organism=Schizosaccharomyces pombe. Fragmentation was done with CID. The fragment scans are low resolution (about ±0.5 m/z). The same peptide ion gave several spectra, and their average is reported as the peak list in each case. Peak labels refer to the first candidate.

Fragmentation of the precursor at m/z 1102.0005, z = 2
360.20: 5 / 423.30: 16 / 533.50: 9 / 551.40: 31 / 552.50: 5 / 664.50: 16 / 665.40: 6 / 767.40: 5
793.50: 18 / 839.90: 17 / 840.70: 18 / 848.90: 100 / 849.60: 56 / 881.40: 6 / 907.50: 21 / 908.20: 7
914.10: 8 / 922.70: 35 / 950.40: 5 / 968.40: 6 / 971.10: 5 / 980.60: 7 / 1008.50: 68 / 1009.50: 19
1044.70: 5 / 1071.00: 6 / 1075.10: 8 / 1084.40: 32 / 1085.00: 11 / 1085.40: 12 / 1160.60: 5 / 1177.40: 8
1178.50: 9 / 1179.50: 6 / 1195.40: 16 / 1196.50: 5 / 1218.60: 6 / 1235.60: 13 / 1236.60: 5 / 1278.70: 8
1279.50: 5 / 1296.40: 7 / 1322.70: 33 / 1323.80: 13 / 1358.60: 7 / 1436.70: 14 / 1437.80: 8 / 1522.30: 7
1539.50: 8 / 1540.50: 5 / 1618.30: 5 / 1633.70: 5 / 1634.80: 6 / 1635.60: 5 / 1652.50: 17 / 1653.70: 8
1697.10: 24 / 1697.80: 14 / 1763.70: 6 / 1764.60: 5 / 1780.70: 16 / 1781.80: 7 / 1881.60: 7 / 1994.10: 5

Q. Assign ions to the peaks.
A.
- y3 +TFR, 423.30
- y4 +Q, 551.40
- y5 +I, 664.50
- y6 +E, 793.50
- y7 +N, 907.50
- y8 +T, 1008.50
- y10 +QV, 1235.60
- y11 +S, 1322.70
- y12 +N, 1436.70
- y14 +PY, 1697.10
- y14(2+), 848.90
- y15(2+) +F, 922.70
- y17(2+) +ED, 1044.70
- b3 +DED, 360.20
- b6 +FPY, 767.40
- b7 +N, 881.40
- b8 +S, 968.40
- b10 +QV, 1195.40
- b11 +T, 1296.40
- b13 +NE, 1539.50
- b14 +I, 1652.50
- b15 +Q, 1780.70
- y4-H2O, 533.50
- y10-NH3, 1218.60
- y14-H2O(2+), 839.90
- y16-H2O(2+), 971.10
- b8-H2O, 950.40
- b10-H2O, 1177.40
- b10-NH3, 1178.50
- b11-H2O, 1278.70
- b14-H2O, 1634.80
- b15-NH3, 1763.70
- y4 isotope, 552.50
- y5 isotope, 665.40
- y8 isotope, 1009.50
- b10-NH3 isotope, 1179.50
- b10 isotope, 1196.50
- y10 isotope, 1236.60
- y11 isotope, 1323.80
- y12 isotope, 1437.80
- b13 isotope, 1540.50
- b14 isotope, 1653.70
- b15-NH3 isotope, 1764.60
- b15 isotope, 1781.80

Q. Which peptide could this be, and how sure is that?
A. DEDFPYNSQVTNEIQTFR (prob. 0.99)

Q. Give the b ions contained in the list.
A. b3, b6, b7, b8, b10, b11, b13, b14 and b15.

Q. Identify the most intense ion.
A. You are looking at y14(2+) at m/z 848.90, which corresponds to the last 14 residues (PYNSQVTNEIQTFR), charge 2+.